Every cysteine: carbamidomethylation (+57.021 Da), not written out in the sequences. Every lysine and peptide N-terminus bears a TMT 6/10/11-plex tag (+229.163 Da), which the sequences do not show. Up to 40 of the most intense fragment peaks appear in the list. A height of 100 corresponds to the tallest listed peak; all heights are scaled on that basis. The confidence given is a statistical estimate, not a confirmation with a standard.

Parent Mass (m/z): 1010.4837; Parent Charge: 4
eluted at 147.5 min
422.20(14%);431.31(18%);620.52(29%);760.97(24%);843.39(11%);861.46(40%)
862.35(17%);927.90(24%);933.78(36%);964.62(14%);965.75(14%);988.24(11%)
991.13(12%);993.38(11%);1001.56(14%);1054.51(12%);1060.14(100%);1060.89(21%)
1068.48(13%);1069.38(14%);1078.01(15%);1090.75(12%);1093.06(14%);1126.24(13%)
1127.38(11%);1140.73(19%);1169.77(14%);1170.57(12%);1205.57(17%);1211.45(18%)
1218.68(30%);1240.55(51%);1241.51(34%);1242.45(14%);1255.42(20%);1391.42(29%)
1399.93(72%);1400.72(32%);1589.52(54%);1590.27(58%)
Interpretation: DGSCSVEYIPYEAGTYSLN[+0.9840]VTYGGHQVPGSPFK
Assignment confidence: 45%
Also possible: DGSCSVEYIPYEAGTYSLNVTYGGHQ[+0.9840]VPGSPFK 15%; DGSCSVEYIPYEAGTYSLNVTYGGHQVPGSPFK at M+1 10%
Precursor neutral mass: 4037.906 Da
Peak annotations, taking the likeliest candidate:
431.31 y6++
620.52 y3+
861.46 y6+
862.35 y6+ M+1
933.78 y24+++
964.62 b7+
1205.57 y21++
1218.68 b20++
1240.55 b9+
1241.51 b9+ M+1
1391.42 y24-H2O++
1399.93 y24++
1589.52 b27++

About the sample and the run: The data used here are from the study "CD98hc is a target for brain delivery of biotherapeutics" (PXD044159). Sampled organism(s): Homo sapiens. Digestion enzyme: trypsin. The measurements used Orbitrap Fusion as the mass spectrometer and CID for fragmentation. Fragments were measured at unit resolution, so match them within 0.5 m/z.